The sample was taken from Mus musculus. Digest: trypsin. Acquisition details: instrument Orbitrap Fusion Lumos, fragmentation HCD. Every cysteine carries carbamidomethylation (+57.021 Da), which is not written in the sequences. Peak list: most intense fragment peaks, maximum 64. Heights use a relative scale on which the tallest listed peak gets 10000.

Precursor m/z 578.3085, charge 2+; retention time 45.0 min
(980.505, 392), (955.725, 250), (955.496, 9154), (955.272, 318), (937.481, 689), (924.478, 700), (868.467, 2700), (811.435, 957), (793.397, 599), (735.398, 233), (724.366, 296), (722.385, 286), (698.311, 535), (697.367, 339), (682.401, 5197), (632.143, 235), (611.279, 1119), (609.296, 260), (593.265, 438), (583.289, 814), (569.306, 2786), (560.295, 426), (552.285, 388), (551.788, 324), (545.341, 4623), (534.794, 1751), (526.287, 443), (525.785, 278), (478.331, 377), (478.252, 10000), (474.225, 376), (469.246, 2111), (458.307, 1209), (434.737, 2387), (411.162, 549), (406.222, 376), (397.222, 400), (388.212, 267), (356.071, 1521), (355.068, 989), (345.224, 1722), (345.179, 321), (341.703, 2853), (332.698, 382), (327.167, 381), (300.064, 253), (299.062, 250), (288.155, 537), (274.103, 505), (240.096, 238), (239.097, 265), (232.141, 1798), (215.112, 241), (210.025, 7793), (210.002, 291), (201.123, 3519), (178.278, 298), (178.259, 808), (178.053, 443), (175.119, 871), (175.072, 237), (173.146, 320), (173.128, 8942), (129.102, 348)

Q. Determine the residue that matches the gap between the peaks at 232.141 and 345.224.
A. A residue mass of 113.084, that of leucine or isoleucine (L/I), matches the observed gap of 113.083.

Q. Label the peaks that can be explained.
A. 175.119 (y1), 232.141 (y2), 345.224 (y3), 458.307 (y4), 545.341 (y5), 682.401 (y6), 341.703 (y6 2+), 811.435 (y7), 406.222 (y7 2+), 868.467 (y8), 434.737 (y8 2+), 955.496 (y9), 478.252 (y9 2+), 534.794 (y10 2+), 201.123 (b2), 288.155 (b3), 345.179 (b4), 474.225 (b5), 611.279 (b6), 698.311 (b7), 924.478 (b9), 215.112 (y2-NH3), 332.698 (y6-H2O 2+), 397.222 (y7-H2O 2+), 937.481 (y9-H2O), 469.246 (y9-H2O 2+), 525.785 (y10-H2O 2+), 327.167 (b4-H2O), 593.265 (b6-H2O), 173.128 (a2), 569.306 (parent-H2O 2+), 274.103 (internal SGE), 411.162 (internal SGEH)

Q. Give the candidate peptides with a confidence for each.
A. SLSGEHSIIGR (confidence 0.99)